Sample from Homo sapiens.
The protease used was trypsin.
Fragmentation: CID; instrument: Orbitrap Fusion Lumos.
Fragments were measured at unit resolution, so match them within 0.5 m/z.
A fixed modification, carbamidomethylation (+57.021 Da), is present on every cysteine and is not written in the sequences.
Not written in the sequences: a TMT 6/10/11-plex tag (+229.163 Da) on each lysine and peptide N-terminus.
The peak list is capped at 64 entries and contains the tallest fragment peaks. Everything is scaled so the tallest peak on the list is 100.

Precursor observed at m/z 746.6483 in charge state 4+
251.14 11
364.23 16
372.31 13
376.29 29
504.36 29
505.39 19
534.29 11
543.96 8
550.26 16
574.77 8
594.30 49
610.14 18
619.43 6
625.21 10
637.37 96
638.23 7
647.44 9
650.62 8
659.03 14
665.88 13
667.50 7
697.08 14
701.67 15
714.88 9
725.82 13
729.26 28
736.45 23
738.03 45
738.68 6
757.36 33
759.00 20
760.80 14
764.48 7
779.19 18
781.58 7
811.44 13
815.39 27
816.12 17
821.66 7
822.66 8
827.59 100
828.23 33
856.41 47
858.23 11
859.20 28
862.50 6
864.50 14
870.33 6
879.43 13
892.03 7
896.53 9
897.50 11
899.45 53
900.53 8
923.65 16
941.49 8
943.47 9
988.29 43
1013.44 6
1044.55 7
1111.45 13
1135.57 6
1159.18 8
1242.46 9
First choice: DKEISADLADLSEELDNYQK 99%
Elemental formula: C121[13C]12H214N27[15N]3O46
Theoretical neutral mass: 2982.5642 Da
Precursor error: -0.0 ppm
Matched intensity: 32%
Bonds covered: 13 of 19
Organism: Homo sapiens
Neutral mass: 2982.564 Da
Explained peaks: 376.29 (y1); 504.36 (y2); 665.88 (b8²⁺); 667.50 (y3); 701.67 (b9²⁺); 759.00 (b10²⁺); 764.48 (y4-NH3); 781.58 (y4); 815.39 (b11²⁺); 827.59 (y12²⁺); 859.20 (b12²⁺); 879.43 (y5-NH3); 896.53 (y5); 923.65 (b13²⁺); 941.49 (y14²⁺); 988.29 (b14²⁺); 1044.55 (b15²⁺); 1159.18 (b17²⁺)